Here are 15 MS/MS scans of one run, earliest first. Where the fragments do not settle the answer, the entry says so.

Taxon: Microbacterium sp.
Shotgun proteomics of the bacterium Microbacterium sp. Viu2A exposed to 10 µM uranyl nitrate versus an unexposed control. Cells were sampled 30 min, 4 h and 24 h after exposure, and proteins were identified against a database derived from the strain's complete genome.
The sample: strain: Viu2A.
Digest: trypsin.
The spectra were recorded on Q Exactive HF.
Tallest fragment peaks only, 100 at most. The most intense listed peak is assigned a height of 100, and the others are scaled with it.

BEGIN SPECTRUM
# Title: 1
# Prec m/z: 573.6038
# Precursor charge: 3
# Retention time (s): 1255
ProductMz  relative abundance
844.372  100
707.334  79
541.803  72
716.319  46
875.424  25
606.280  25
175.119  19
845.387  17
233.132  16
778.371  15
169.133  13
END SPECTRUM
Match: DSERLDQPATESQSR (0.90)
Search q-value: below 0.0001 | Residues whose order the peaks leave open: D1-D6, E11-S14
Fragment annotation:
175.12	y1
606.28	y5
707.33	y6
778.37	y7
875.42	y8
716.32	b6

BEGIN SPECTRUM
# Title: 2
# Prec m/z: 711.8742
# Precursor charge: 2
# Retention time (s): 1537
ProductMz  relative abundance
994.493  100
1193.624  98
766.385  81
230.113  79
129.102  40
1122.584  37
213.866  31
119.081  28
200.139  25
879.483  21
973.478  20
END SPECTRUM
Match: TQAKDLYAQTQR (0.90)
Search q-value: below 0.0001 | Residues whose order the peaks leave open: T1-Q2, D5-L6, Y7-R12
Fragment annotation:
766.39	y6
994.49	y8
1122.58	y9
1193.62	y10
230.11	b2
200.14	AK internal

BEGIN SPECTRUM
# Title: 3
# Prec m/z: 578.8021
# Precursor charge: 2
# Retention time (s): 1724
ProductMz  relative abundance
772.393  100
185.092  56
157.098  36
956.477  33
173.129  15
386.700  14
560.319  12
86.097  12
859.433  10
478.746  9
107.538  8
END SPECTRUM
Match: LSPSPDTVGQR (0.90)
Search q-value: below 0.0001 | Residues whose order the peaks leave open: L1-S2, P5-D6, T7-R11
Fragment annotation:
560.32	y5
772.39	y7
386.70	y7++
859.43	y8
956.48	y9
478.75	y9++
173.13	a2
157.10	VG internal
185.09	SP internal
86.10	imm. L/I

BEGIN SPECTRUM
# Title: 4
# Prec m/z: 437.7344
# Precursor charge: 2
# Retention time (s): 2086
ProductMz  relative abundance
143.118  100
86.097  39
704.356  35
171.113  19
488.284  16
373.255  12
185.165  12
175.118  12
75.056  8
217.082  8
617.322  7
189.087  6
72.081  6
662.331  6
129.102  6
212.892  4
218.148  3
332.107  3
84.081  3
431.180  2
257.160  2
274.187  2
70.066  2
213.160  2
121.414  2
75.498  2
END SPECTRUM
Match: GISEDVVR (0.99)
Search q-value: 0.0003 | Residues whose order the peaks leave open: G1-I2
Fragment annotation:
175.12	y1
274.19	y2
373.26	y3
488.28	y4
617.32	y5
704.36	y6
171.11	b2
257.16	y2-NH3
143.12	a2
189.09	SE-CO internal
217.08	SE internal
332.11	SED internal
431.18	SEDV internal
72.08	imm. V
86.10	imm. L/I

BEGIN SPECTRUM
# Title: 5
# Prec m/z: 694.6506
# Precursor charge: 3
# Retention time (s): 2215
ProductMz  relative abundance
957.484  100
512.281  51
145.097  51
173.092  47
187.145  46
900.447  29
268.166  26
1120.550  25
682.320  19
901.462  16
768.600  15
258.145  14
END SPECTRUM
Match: ATISNC(+57.02)SNNYGPYQHVEK (0.90)
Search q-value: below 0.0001 | Residues whose order the peaks leave open: A1-T2, I3-N9, P12-Q14, H15-K18
Fragment annotation:
512.28	y4
900.45	y7
957.48	y8
1120.55	y9
173.09	b2
258.15	y2-H2O
268.17	b3-H2O
145.10	a2

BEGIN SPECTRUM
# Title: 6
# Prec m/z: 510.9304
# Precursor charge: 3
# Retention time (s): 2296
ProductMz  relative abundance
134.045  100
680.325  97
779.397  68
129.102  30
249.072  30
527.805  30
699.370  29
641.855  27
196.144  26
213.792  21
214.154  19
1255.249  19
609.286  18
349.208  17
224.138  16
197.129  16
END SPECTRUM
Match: VVRVDRETVVEDD (0.90)
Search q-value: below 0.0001 | Residues whose order the peaks leave open: V1-V9, V10-E11
Fragment annotation:
134.05	y1
249.07	y2
527.81	b9++
641.86	b11++
699.37	b12++

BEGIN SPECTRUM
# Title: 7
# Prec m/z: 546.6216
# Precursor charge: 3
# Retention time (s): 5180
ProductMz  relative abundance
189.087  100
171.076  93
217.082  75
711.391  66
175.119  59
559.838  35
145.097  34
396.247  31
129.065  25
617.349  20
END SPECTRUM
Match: TDSTDVLDRYILAR (0.90)
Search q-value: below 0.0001 | Residues whose order the peaks leave open: T1-D2, S3-T4, V6-D8, R9-A13
Fragment annotation:
175.12	y1
396.25	y6++
559.84	y9++
617.35	y10++
711.39	y12++
217.08	b2
189.09	a2

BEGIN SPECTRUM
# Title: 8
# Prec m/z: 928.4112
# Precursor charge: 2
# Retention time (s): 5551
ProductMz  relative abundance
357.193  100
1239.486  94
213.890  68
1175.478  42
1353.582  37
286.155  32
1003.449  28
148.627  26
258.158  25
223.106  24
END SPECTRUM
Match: VWAFLGDGEM(+15.99)DEVESR (0.60)
Fragment annotation:
1239.49	y11
286.16	b2
357.19	b3
1175.48	y11-CH4SO
258.16	a2

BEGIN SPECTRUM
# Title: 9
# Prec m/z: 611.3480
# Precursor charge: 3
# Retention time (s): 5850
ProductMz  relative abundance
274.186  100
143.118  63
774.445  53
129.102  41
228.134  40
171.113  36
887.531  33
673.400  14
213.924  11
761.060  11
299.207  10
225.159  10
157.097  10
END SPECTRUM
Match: GLGVGEVGYLITGVKDVR (0.90)
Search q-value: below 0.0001 | Residues whose order the peaks leave open: G1-L2, V4-L10, G13-D16, V17-R18
Fragment annotation:
274.19	y2
673.40	y6
774.45	y7
887.53	y8
171.11	b2
228.13	b3
143.12	a2
129.10	GV-CO internal
157.10	GV internal

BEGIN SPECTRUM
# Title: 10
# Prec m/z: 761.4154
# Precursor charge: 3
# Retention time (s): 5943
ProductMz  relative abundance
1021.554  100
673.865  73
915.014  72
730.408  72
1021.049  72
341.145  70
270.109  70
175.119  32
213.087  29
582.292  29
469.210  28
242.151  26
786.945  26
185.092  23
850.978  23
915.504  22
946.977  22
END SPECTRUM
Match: GALPDGAQLLGFSPEAVGTAVRR (0.90)
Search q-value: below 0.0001 | Residues whose order the peaks leave open: G1-L3, P4-D5, G6-A7, G11-R22
Fragment annotation:
175.12	y1
673.87	y13++
730.41	y14++
786.95	y15++
850.98	y16++
915.01	y18++
1021.05	y20++
242.15	b3
582.29	b7
185.09	SP internal
213.09	PD internal
270.11	PDG internal
341.15	PDGA internal
1021.55	y20++ 13C

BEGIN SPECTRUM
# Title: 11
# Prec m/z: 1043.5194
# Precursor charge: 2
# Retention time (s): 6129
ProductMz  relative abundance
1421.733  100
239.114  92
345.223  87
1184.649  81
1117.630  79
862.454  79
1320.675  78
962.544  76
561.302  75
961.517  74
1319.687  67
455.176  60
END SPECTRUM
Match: LSSSSGFTDSGVVSTITDLGR (0.90)
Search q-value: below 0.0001 | Residues whose order the peaks leave open: L1-T8, D9-S10, G11-V12, S14-I16, T17-D18, L19-R21
Fragment annotation:
345.22	y3
561.30	y5
862.45	y8
961.52	y9
1117.63	y11
1319.69	y13

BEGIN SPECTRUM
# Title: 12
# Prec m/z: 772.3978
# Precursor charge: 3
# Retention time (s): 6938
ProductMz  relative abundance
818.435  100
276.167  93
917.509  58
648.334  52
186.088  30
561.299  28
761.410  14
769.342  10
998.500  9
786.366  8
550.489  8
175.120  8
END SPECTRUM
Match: ANASLDDVLVEDGVVGISGIDTR (0.90)
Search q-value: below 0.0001 | Residues whose order the peaks leave open: A1-N2, A3-V8, L9-V10, E11-V14, G19-D21
Fragment annotation:
175.12	y1
276.17	y2
561.30	y5
648.33	y6
761.41	y7
818.44	y8
917.51	y9
186.09	b2
786.37	b8
998.50	b10
769.34	b8-NH3

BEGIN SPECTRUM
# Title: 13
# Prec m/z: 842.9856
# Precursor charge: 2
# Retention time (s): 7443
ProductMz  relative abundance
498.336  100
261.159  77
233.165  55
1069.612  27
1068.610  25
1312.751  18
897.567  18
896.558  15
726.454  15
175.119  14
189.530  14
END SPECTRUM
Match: IFLTAAGDGLLDPILR (0.90)
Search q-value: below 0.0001 | Residues whose order the peaks leave open: I1-F2, L3-A6, G7-D8, G9-L10, L11-D12, P13-L15
Fragment annotation:
175.12	y1
498.34	y4
726.45	y6
896.56	y8
1068.61	y10
261.16	b2
233.17	a2
1069.61	y10 13C

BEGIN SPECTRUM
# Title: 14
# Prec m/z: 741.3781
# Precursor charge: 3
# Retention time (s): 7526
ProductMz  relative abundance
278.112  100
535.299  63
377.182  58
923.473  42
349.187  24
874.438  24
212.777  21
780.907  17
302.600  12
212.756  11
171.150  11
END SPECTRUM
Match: GGYVVADVDAALGRVEDAFAAR (0.60)
Fragment annotation:
535.30	y5
780.91	y15++
923.47	y18++
278.11	b3
377.18	b4
349.19	a4

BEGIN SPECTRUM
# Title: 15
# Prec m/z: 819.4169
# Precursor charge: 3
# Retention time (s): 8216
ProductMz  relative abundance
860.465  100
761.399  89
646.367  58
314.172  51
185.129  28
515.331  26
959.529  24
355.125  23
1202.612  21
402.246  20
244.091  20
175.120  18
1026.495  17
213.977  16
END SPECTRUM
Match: IAEVAADQVEVEQDVVDMIINR (0.99)
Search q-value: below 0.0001 | Residues whose order the peaks leave open: I1-A2, V4-E10, V11-E12, Q13-D14, I20-N21
Fragment annotation:
175.12	y1
402.25	y3
515.33	y4
646.37	y5
761.40	y6
860.47	y7
959.53	y8
1202.61	y10
185.13	b2
314.17	b3
1026.50	b10
244.09	DQ internal